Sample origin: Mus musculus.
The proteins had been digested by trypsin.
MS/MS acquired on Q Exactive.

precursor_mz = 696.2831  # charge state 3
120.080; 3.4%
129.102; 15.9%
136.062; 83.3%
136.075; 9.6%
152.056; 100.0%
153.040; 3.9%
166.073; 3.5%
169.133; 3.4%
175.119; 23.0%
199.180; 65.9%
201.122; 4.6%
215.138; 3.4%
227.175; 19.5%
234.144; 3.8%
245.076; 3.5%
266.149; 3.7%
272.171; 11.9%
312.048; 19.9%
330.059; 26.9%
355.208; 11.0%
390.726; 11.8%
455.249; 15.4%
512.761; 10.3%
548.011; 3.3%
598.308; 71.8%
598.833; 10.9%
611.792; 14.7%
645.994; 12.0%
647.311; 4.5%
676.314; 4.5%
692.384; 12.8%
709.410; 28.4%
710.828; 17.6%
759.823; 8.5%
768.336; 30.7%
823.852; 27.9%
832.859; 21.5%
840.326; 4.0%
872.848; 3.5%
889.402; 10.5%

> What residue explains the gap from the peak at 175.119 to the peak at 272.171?
Gap: 97.052 | Match: proline (P) | Residue mass: 97.053

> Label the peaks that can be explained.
{"175.119": "y1 +R", "272.171": "y2 +P", "709.410": "y6", "355.208": "y6 2+", "390.726": "y7 2+ +A", "455.249": "y8 2+ +E", "512.761": "y9 2+ +D", "227.175": "b2 +LL", "692.384": "y6-NH3", "611.792": "y11-H3PO4 2+", "676.314": "y12-H3PO4 2+", "199.180": "a2", "266.149": "internal APP"}

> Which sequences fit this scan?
{"LLEDS[+79.9663]ES[+79.9663]EDEAPPSRPR": "secure, 99%"}

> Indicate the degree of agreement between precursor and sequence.
We calculate m/z 696.2837, so the error is -0.9 ppm.